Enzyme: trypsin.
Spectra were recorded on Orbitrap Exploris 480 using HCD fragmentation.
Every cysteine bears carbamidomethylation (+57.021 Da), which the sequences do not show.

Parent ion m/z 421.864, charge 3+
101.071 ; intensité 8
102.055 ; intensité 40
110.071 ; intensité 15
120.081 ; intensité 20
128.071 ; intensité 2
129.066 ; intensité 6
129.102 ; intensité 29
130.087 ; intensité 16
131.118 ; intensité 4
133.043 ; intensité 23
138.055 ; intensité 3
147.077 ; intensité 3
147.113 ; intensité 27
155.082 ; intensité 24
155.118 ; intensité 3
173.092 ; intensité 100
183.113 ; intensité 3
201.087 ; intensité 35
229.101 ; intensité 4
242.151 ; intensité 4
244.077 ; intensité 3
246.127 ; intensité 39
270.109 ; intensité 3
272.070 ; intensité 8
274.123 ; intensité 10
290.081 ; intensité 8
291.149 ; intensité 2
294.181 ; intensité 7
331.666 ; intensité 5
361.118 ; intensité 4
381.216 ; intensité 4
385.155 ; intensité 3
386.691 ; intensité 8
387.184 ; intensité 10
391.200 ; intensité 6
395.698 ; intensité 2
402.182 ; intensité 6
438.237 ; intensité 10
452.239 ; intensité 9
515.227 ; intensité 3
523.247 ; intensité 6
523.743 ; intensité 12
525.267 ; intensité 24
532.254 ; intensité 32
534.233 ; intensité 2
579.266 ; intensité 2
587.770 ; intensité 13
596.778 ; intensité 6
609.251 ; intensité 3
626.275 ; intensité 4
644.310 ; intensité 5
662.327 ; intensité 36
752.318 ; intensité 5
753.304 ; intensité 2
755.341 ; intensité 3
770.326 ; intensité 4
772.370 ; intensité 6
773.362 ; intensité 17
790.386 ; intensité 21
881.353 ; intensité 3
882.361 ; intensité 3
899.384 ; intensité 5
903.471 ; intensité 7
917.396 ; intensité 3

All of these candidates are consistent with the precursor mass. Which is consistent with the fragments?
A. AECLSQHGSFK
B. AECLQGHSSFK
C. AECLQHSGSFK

C, peptide AECLQHSGSFK.

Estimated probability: 99%
Peak annotations: {"Q immonium": 101.071, "E immonium": 102.055, "H immonium": 110.071, "F immonium": 120.081, "y1-H2O+": 129.102, "y1-NH3+": 130.087, "C(cam) immonium": 133.043, "y1+": 147.113, "a2+": 173.092, "b2+": 201.087, "int LQ": 242.151, "int CL-CO": 246.127, "int EC-H2O": 272.070, "int CL": 274.123, "int EC": 290.081, "y2+": 294.181, "y6++": 331.666, "b3+": 361.118, "y3+": 381.216, "y7-H2O++": 386.691, "y7-NH3++": 387.184, "y7++": 395.698, "int CLQ": 402.182, "y4+": 438.237, "y8++": 452.239, "y9-H2O++": 523.247, "y9-NH3++": 523.743, "y5+": 525.267, "y9++": 532.254, "y10-H2O++": 587.770, "y10++": 596.778, "y6-H2O+": 644.310, "y6+": 662.327, "y7-H2O+": 772.370, "y7-NH3+": 773.362, "y7+": 790.386, "y8+": 903.471}